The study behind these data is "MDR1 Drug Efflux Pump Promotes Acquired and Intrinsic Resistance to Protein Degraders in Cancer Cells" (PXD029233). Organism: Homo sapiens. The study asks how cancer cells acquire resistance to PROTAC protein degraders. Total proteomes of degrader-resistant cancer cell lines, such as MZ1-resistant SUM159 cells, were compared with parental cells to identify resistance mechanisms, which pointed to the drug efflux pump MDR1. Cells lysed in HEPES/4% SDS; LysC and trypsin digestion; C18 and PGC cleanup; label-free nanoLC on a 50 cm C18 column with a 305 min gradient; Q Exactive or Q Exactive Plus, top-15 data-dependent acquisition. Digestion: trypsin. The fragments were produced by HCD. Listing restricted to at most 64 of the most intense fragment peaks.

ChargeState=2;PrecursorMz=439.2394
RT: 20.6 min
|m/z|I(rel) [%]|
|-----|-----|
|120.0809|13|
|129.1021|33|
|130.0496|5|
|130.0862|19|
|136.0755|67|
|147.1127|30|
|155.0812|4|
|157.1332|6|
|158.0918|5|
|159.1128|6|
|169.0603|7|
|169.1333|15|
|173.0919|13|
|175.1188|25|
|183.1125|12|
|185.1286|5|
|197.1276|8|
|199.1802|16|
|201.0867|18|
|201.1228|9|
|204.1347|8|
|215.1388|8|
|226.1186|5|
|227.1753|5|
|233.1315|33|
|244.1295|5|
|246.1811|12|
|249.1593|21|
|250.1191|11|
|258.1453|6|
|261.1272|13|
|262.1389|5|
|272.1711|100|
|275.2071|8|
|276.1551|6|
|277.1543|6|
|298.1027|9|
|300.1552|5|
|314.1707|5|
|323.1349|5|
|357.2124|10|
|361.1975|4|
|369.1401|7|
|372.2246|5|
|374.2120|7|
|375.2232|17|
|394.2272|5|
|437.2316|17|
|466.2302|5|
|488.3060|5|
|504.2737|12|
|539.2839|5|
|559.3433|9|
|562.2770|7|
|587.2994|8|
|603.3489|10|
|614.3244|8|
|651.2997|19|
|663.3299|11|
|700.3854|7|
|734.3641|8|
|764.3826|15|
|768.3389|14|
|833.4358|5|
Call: ILM[+15.9949]EVEK
Assignment confidence: confident
Other possibilities: nothing close
Theoretical neutral mass: 876.4627 Da | Precursor mass error: +1.8 ppm | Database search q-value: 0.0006 | Organism: Homo sapiens | Neutral mass: 876.464 Da
Labelled peaks:
129.10 y1-H2O
147.11 y1
130.09 y1-NH3
651.30 y5
375.22 y3
199.18 a2
764.38 y6
357.21 y3-H2O
587.30 y5-CH4SO
700.39 y6-CH4SO
374.21 b3
276.16 y2
258.15 y2-H2O
227.18 b2